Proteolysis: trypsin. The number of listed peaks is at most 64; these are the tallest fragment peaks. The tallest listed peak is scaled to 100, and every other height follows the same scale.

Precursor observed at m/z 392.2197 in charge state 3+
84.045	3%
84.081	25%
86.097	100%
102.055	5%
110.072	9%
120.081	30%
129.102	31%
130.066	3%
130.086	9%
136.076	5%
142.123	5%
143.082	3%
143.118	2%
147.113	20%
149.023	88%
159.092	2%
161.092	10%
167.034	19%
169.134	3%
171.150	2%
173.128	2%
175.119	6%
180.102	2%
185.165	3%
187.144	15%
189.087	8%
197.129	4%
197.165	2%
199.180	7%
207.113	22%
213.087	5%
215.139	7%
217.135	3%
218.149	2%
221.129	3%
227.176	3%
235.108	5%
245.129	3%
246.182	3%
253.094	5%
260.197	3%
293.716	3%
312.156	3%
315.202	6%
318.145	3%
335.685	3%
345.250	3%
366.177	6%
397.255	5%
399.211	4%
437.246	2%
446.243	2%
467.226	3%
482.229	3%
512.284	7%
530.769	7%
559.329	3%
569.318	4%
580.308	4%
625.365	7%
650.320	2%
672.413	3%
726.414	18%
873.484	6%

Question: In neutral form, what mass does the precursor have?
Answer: 1173.637 Da, obtained as 3 × (m/z − 1.00728).

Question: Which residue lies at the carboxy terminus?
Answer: Lysine [K].

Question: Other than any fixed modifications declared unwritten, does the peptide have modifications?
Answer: None to report.

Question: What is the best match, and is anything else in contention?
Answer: ITSFTIDHIK - firm

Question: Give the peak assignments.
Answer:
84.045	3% unassigned
84.081	25% Imm-K-NH3
86.097	100% Imm-L/I
102.055	5% unassigned
110.072	9% Imm-H
120.081	30% Imm-F
129.102	31% y1-H2O
130.066	3% unassigned
130.086	9% y1-NH3
136.076	5% unassigned
142.123	5% unassigned
143.082	3% unassigned
143.118	2% unassigned
147.113	20% y1
149.023	88% unassigned
159.092	2% unassigned
161.092	10% int TS-CO
167.034	19% unassigned
169.134	3% unassigned
171.150	2% unassigned
173.128	2% unassigned
175.119	6% unassigned
180.102	2% unassigned
185.165	3% unassigned
187.144	15% a2
189.087	8% int TS
197.129	4% b2-H2O
197.165	2% unassigned
199.180	7% unassigned
207.113	22% int SF-CO
213.087	5% unassigned
215.139	7% b2
217.135	3% unassigned
218.149	2% unassigned
221.129	3% unassigned
227.176	3% unassigned
235.108	5% int SF
245.129	3% unassigned
246.182	3% unassigned
253.094	5% int DH
260.197	3% y2
293.716	3% unassigned
312.156	3% unassigned
315.202	6% unassigned
318.145	3% unassigned
335.685	3% unassigned
345.250	3% unassigned
366.177	6% int IDH
397.255	5% y3
399.211	4% unassigned
437.246	2% y7 2+
446.243	2% unassigned
467.226	3% int TIDH
482.229	3% unassigned
512.284	7% y4
530.769	7% unassigned
559.329	3% unassigned
569.318	4% unassigned
580.308	4% unassigned
625.365	7% y5
650.320	2% unassigned
672.413	3% unassigned
726.414	18% y6
873.484	6% y7

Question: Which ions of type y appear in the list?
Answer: y1, y2, y3, y4, y5, y6 and y7.